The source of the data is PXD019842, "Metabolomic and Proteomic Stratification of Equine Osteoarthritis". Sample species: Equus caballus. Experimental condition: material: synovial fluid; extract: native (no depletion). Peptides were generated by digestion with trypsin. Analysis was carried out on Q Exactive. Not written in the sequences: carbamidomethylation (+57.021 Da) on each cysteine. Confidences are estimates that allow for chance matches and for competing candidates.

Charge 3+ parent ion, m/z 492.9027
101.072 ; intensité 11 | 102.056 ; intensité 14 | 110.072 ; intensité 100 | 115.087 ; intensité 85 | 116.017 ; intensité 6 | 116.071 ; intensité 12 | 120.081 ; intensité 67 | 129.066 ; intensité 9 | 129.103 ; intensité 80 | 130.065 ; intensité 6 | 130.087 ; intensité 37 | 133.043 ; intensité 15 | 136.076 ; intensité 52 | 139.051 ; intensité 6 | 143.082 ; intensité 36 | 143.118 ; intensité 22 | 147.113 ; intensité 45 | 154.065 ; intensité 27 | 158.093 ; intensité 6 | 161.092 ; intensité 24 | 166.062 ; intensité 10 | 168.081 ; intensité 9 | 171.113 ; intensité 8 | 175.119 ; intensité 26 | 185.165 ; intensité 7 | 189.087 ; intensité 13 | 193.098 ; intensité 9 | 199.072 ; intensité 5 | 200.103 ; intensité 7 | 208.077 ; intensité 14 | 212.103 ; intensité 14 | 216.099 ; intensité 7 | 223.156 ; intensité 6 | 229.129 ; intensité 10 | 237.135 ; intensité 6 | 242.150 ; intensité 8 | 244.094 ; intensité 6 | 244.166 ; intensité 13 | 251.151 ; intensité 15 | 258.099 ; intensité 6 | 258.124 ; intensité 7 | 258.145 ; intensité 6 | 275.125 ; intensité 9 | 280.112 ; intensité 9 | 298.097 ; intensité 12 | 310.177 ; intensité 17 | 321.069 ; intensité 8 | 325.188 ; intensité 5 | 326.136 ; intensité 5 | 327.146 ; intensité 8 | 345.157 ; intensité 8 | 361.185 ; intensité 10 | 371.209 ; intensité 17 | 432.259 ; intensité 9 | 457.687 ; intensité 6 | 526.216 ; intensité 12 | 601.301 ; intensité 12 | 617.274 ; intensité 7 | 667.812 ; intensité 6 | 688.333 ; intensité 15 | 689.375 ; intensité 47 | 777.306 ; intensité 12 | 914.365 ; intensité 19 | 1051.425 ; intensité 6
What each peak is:
y1 +K	147.113
y2 +Y	310.177
y3++ +F	229.129
y4 +C	617.274
y5 +C	777.306
y6 +H	914.365
y6++	457.687
y7 +H	1051.425
y7++	526.216
y10++ +GLL	667.812
b2 +AA	143.082
b3 +G	200.103
y1-H2O	129.103
y1-NH3	130.087
a2	115.087
int(AG-CO)	101.072
int(AG)	129.066
int(GL-CO)	143.118
int(GL)	171.113
int(LH-CO)	223.156
int(AGL)	242.150
int(LH)	251.151
int(HH)	275.125
int(HC)	298.097
int(CC)	321.069
imm H	110.072
imm F	120.081
imm C(cam)	133.043
imm Y	136.076
ID: AAGLLHHCCFYK (firm, 99%)
Modifications: only the fixed ones | Elemental formula: C66H97N19O16S2 | Mass error: +4.1 ppm | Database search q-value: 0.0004 | Observed mass: 1475.686 Da | Order not fixed by the main ion series: none